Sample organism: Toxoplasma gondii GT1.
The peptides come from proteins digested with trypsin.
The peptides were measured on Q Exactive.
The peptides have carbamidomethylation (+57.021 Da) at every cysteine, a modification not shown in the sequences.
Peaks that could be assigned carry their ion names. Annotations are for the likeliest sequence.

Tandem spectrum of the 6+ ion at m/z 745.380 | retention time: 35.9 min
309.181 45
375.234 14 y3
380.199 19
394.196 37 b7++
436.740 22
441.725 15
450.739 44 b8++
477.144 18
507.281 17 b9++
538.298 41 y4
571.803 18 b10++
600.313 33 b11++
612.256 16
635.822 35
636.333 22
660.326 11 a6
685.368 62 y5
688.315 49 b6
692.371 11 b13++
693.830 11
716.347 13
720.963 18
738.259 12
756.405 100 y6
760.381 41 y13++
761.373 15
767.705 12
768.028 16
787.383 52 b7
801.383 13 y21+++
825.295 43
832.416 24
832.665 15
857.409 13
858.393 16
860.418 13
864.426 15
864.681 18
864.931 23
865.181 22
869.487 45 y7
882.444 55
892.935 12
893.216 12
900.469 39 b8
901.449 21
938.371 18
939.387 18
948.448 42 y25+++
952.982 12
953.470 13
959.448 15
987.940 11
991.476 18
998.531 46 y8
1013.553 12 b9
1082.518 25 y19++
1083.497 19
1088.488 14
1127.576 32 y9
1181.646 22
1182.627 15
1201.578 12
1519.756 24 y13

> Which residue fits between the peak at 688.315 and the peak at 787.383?
The peaks are 99.068 apart, matching valine (V) with residue mass 99.068.

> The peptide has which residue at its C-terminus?
R, arginine.

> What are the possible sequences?
  ALNDHHVLLEGALLKPNMVTHGSDCPKPASHEEIAFYTVR | firm

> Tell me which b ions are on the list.
b6, b7, b8, b9, b10, b11 and b13.

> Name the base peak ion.
m/z 756.405 is due to y6, that is, the last 6 residues (AFYTVR), charge 1+.

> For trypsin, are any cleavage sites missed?
Zero missed sites.